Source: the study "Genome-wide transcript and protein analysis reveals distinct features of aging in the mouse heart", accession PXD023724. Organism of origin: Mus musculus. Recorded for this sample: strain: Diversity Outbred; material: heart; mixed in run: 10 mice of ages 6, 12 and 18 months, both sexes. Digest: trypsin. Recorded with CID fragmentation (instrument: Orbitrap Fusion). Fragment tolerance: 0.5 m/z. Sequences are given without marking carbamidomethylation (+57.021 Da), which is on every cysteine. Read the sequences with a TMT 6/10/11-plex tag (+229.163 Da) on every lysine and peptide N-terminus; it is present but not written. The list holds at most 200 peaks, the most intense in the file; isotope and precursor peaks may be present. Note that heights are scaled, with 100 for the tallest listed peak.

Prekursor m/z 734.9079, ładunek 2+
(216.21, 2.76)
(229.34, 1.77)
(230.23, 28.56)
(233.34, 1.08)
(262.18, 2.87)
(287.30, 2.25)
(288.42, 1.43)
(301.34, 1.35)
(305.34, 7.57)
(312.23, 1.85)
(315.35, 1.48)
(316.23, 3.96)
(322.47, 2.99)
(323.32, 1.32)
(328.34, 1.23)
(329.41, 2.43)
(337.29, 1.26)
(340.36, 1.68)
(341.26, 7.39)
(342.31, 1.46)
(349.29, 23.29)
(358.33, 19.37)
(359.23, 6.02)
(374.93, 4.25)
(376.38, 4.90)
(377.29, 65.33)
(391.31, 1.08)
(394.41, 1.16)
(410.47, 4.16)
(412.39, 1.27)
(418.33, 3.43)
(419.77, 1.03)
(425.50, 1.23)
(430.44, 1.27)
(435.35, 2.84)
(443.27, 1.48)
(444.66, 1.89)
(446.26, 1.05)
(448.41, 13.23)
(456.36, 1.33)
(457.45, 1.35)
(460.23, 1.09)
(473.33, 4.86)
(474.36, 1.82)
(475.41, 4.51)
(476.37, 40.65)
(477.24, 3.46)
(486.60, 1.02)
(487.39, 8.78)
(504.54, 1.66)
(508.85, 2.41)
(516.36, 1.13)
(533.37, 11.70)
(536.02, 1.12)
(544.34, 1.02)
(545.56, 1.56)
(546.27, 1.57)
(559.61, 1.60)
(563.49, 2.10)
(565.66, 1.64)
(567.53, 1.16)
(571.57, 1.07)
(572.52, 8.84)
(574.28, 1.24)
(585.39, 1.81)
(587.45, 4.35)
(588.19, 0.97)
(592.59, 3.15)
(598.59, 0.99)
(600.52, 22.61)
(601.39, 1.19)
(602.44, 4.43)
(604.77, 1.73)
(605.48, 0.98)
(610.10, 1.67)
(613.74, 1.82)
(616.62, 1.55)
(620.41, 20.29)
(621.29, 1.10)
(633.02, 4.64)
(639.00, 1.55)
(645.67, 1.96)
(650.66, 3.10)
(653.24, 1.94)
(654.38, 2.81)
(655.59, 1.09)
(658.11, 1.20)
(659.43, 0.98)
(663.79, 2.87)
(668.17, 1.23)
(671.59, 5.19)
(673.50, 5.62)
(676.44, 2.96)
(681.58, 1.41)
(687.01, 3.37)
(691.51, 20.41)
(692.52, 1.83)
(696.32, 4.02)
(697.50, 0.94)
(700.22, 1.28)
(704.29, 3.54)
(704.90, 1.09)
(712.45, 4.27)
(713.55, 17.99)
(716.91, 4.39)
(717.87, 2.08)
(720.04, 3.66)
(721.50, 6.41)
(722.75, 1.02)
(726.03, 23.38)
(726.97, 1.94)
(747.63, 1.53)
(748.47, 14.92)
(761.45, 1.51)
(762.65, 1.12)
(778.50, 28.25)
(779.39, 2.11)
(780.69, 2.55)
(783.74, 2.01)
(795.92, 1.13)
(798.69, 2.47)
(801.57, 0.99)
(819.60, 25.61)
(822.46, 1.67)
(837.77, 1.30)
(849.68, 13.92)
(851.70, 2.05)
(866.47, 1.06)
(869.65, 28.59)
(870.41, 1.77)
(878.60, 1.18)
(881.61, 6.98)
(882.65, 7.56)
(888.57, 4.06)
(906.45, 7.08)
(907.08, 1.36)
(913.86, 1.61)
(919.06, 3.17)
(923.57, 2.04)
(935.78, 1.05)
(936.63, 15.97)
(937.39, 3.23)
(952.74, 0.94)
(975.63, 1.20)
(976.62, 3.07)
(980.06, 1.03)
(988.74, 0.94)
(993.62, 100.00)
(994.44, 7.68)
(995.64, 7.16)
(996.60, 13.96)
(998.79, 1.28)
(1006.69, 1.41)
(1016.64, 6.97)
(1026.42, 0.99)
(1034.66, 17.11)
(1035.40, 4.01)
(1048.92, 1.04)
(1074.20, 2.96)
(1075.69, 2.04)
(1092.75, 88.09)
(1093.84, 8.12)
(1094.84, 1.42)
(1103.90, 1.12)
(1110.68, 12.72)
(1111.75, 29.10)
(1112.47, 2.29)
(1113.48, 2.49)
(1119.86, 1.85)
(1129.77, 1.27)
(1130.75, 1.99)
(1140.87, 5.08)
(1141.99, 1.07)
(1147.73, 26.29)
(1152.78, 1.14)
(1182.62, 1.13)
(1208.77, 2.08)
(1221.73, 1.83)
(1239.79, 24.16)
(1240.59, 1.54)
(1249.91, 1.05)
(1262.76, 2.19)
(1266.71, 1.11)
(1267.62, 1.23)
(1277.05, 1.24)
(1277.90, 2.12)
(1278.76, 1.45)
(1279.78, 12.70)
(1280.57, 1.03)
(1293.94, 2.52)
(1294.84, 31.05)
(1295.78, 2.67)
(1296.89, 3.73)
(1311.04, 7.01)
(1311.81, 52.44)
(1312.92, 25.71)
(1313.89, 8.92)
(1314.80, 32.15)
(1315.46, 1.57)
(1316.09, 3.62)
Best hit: FVGSAGASQLFR (secure)
Modifications: only the fixed ones | Elemental formula: C64[13C]4H106N17[15N]O18 | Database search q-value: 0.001 | Taxon: Mus musculus | Measured neutral mass: 1467.801 Da | Termini: one end was not made by the enzyme | Order not fixed by the main ion series: none
Matched peaks: 435.35 y3, 563.49 y4, 721.50 y6, 778.50 y7, 849.68 y8, 936.63 y9, 993.62 y10, 1092.75 y11, 377.29 b1, 476.37 b2, 533.37 b3, 620.41 b4, 691.51 b5, 748.47 b6, 819.60 b7, 1034.66 b9, 1147.73 b10, 1294.84 b11, 305.34 y2-NH3, 418.33 y3-NH3, 976.62 y10-NH3, 1075.69 y11-NH3, 602.44 b4-H2O, 673.50 b5-H2O, 888.57 b8-H2O, 1016.64 b9-H2O, 349.29 a1, 448.41 a2, 726.03 prec-H2O^2, 477.24 b2 isotope, 621.29 b4 isotope, 692.52 b5 isotope, 779.39 y7 isotope, 994.44 y10 isotope, 1093.84 y11 isotope, 1295.78 b11 isotope